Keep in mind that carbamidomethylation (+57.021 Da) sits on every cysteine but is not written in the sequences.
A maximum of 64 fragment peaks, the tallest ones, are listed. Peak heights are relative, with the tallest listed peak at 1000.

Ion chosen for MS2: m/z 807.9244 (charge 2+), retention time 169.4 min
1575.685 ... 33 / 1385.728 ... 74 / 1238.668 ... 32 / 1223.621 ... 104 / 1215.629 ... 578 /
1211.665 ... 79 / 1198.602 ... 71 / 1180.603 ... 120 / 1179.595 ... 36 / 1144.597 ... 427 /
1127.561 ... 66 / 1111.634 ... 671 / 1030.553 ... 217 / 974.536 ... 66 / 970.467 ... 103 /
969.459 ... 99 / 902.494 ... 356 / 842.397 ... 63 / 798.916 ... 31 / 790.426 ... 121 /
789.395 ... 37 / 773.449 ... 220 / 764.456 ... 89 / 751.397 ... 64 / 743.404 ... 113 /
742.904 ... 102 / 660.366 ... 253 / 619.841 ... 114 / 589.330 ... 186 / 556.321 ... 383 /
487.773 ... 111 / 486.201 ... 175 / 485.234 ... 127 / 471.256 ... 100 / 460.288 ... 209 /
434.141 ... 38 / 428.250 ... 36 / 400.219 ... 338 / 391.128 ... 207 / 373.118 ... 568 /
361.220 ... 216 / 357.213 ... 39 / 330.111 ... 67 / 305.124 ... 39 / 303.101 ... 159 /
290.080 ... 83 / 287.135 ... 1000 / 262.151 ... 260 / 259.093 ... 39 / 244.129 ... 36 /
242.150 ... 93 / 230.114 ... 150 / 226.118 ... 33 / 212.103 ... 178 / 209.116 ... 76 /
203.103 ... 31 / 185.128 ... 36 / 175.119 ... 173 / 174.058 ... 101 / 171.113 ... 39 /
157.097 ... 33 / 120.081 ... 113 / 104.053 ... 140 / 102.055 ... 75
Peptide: (carb)-SVGLANQELAEVVSR
Confidence in the match: 99%
Mods: carbamylation on the N-terminus
Molecular formula: C67H115N21O25
Monoisotopic mass: 1613.8373 Da
Error: -1.9 ppm
Explained intensity: 58%
Backbone bonds with an ion: 14 of 14
Residues whose order the peaks leave open: none
What each peak is:
102.06 → imm. E
157.10 → int. VG
171.11 → int. GL
175.12 → y1
185.13 → int. LA
212.10 → b2-H2O
230.11 → b2
242.15 → int. GLA
262.15 → y2
287.14 → b3
361.22 → y3
400.22 → b4
460.29 → y4
471.26 → b5
485.23 → int. NQEL
589.33 → y5
660.37 → y6
742.90 → y14 2+
743.40 → y14 2+ iso1
773.45 → y7
798.92 → prec-H2O 2+
842.40 → b8
902.49 → y8
1030.55 → y9
1127.56 → y10-NH3
1144.60 → y10
1198.60 → y11-NH3
1215.63 → y11
1385.73 → y13

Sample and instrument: Species: Homo sapiens. Sample details: material: cells; strain: 143B.TK- and its rho0 derivative (mixed); method: SILAC labelling, Q Exactive; silac mix: rho0 cells versus parental 143B.TK- cells. The peptides result from digestion with trypsin. Note that fragmentation was by HCD.